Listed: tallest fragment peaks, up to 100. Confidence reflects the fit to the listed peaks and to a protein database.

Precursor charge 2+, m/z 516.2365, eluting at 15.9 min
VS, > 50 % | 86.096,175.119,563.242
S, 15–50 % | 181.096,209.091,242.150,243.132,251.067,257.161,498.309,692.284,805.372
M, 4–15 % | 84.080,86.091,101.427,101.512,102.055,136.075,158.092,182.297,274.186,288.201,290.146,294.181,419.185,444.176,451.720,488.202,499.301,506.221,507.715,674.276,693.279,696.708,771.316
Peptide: EPLEGSEDR
ID confidence: high
PTMs: none
Molecular formula: C41H66N12O19
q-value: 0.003
From protein: Heterogeneous nuclear ribonucleoprotein K (HNRNPK, P61978)
Residues whose order the peaks leave open: none
Matched peaks:
y1: 175.119
y2: 290.146
y3: 419.185
y4: 506.221
y5: 563.242
y6: 692.284
y7: 805.372
y8++: 451.720
y1-NH3: 158.092
y6-H2O: 674.276
b2-H2O: 209.091
a1: 102.055
int. LE: 243.132
Imm-L/I: 86.096

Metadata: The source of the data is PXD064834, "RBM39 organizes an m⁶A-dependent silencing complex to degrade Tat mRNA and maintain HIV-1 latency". Sample origin: Homo sapiens. Recorded for this sample: strain: J-Lat 10.6 (latently HIV-1-infected Jurkat); material: cell lysate; extract: RNA pull-down eluate. Proteins were proteolysed with trypsin. These are HCD spectra acquired on Orbitrap Fusion Lumos.